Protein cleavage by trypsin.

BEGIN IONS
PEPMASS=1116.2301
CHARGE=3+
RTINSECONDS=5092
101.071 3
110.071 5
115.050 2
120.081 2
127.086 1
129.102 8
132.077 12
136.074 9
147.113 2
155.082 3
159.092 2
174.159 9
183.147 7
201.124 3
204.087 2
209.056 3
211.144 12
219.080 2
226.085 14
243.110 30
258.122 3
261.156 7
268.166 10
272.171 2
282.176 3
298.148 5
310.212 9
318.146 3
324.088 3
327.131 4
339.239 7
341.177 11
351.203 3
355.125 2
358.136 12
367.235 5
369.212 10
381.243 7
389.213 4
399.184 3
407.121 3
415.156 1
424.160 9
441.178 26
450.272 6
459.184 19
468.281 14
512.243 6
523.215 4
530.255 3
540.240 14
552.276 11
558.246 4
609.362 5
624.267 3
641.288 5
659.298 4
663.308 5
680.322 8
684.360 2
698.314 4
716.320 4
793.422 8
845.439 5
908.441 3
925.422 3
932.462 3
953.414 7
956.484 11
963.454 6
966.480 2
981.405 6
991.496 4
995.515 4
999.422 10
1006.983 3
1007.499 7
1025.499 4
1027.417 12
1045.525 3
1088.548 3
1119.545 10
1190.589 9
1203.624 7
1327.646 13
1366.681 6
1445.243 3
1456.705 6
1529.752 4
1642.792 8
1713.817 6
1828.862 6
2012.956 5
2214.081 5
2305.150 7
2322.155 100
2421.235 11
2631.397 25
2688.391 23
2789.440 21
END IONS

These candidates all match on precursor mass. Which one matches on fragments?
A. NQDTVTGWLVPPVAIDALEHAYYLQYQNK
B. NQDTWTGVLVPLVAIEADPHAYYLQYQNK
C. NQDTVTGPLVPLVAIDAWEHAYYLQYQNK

C
Matched b and y ions per candidate: 19 for A, 12 for B and 26 for C.

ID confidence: very strong, 99%
Annotation:
y1 +K	147.113
y2 +N	261.156
y3 +Q	389.213
y4 +Y	552.276
y6 +LQ	793.422
y7 +Y	956.484
y8 +Y	1119.545
y9 +A	1190.589
y10 +H	1327.646
y11 +E	1456.705
y12 +W	1642.792
y13 +A	1713.817
y14 +D	1828.862
y16 +AI	2012.956
y16++	1006.983
y19 +PLV	2322.155
y20 +V	2421.235
y22 +PL	2631.397
y23 +G	2688.391
y24 +T	2789.440
b2 +NQ	243.110
b3 +D	358.136
b4 +T	459.184
b5 +V	558.246
b6 +T	659.298
b7 +G	716.320
y1-H2O	129.102
y5-NH3	663.308
y19-NH3	2305.150
b2-NH3	226.085
b4-H2O	441.178
b5-H2O	540.240
b6-H2O	641.288
b7-H2O	698.314
b9-H2O	908.441
a5	530.255
GP-CO internal	127.086
GP internal	155.082
TV internal	201.124
PL internal	211.144
GPL internal	268.166
PLV internal	310.212
GPLV internal	367.235
TGPL internal	369.212
PLVAID internal	609.362
imm(Q)	101.071
imm(H)	110.071
imm(Y)	136.074
imm(W)	159.092